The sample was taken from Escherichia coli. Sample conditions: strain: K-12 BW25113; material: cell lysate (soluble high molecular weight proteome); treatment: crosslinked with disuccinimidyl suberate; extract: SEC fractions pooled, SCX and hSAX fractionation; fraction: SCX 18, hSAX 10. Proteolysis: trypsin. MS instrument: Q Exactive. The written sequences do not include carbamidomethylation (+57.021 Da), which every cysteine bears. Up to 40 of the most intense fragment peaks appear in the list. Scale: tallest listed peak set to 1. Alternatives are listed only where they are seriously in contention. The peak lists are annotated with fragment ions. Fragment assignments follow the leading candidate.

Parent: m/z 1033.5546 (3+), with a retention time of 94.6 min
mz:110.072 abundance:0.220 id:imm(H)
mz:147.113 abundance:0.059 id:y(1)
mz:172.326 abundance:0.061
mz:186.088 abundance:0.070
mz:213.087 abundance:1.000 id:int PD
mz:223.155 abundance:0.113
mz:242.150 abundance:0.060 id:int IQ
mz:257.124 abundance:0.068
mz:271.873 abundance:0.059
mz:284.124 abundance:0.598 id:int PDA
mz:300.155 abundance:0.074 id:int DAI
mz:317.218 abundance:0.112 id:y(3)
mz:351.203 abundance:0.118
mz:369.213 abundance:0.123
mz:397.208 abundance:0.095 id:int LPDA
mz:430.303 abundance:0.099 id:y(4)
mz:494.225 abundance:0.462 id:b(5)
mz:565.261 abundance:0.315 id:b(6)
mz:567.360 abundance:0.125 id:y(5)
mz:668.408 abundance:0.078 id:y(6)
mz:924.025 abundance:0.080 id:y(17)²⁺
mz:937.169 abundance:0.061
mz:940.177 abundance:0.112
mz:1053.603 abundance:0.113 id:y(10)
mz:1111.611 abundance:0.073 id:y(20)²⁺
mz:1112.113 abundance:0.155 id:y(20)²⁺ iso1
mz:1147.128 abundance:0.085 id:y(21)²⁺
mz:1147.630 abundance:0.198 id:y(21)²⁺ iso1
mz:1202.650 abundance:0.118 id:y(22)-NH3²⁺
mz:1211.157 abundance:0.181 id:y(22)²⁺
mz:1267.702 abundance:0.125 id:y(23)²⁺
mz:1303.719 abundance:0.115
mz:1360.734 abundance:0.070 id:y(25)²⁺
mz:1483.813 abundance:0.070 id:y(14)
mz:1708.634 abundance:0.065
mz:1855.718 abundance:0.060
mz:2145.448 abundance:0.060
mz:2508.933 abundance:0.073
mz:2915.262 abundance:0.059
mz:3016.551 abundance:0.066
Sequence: [Gln->pyro-Glu]-QGLPDAIQAEVFLHLTESLAQSVTHIAVK
Confidence: 99%
Modifications: cyclisation to pyroglutamate on the N-terminus | Elemental formula: C140H224N36O43 | Monoisotopic mass: 3097.6448 Da | Precursor neutral mass: 3097.642 Da